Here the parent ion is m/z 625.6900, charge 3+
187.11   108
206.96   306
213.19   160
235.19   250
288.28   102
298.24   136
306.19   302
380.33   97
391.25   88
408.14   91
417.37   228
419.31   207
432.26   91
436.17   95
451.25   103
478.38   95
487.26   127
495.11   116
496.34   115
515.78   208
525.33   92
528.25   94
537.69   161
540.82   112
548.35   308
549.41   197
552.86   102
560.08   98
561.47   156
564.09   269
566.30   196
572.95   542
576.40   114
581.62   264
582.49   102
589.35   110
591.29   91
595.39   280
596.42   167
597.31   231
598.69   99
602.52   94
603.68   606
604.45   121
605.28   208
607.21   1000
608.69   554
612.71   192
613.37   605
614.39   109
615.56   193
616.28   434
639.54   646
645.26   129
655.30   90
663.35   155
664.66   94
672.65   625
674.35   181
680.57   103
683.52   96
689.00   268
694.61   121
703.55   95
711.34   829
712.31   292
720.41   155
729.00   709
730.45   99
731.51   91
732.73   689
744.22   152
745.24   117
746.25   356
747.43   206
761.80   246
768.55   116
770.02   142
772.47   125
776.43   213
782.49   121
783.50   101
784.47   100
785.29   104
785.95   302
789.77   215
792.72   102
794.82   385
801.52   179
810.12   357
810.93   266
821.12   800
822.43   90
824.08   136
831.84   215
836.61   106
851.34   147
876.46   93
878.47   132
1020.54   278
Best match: AYAILLVTH(+57.02)GPSHPITK [0.55]
Matched peaks:
| m/z | ion |
|---|---|
| 821.12 | y15(2+) |
| 729.00 | y13(2+) |
| 672.65 | y12(2+) |
| 616.28 | y11(2+) |
| 206.96 | a2 |
| 306.19 | b3 |
| 785.95 | y14(2+) |
| 595.39 | y5 |
| 235.19 | b2 |
| 597.31 | b11(2+) |
| 515.78 | y9(2+) |
| 419.31 | b4 |
| 566.30 | y10(2+) |
| 645.26 | b6 |
| 836.61 | y8 |

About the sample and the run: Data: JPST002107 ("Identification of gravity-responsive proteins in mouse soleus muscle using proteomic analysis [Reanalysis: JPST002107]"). The biological material was derived from Mus musculus. The sample: strain: C57BL/6J; material: soleus muscle; treatment: spaceflight. The proteins underwent trypsin digestion. Recorded on LTQ Orbitrap Elite. Fragment m/z values are accurate only to about 0.5.